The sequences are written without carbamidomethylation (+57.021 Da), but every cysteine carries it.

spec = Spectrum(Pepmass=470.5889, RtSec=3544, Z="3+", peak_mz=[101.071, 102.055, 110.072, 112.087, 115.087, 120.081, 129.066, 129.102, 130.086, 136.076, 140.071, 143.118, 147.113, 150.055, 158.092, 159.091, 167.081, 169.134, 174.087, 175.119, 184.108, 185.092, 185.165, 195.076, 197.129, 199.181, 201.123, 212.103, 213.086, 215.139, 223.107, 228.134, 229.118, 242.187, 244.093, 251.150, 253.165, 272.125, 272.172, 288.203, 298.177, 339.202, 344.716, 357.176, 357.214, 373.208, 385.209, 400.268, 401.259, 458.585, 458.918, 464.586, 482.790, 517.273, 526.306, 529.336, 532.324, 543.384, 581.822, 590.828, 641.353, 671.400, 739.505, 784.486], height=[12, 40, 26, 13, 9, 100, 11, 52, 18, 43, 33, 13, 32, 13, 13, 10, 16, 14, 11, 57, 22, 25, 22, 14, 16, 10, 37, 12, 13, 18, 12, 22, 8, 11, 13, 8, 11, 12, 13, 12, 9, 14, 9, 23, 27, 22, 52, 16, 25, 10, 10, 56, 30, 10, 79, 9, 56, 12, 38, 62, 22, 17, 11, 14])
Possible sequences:
1) QTESYLRPLFR (confident)
Molecular formula: C64H100N18O18
Monoisotopic mass: 1408.7463 Da
Explained intensity: 48%
Bonds covered: 8 of 10
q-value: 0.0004
Protein match: Pre-mRNA-splicing factor 18 (PRPF18, Q99633)
Protein positions: 225-235
Organism: Homo sapiens
Neutral mass: 1408.745 Da
Stretches of unproven order: P8-F10
Fragment matches: 175.119 [y1+], 532.324 [y4+], 344.716 [y5++], 401.259 [y6++], 482.790 [y7++], 526.306 [y8++], 590.828 [y9++], 641.353 [y10++], 158.092 [y1-NH3+], 671.400 [y5-NH3+], 784.486 [y6-NH3+], 581.822 [y9-H2O++], 212.103 [b2-H2O+], 213.086 [b2-NH3+], 101.071 [a1+], 464.586 [p-H2O+++], 102.055 [imm. E], 112.087 [imm. R-NH3], 120.081 [imm. F], 136.076 [imm. Y]

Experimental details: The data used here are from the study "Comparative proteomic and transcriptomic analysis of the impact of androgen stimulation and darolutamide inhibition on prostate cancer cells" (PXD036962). Sample: Homo sapiens. Experimental condition: strain: VCaP; material: prostate cancer cell line. The peptides come from proteins digested with trypsin. Note that the data were acquired on Q Exactive Plus with HCD fragmentation.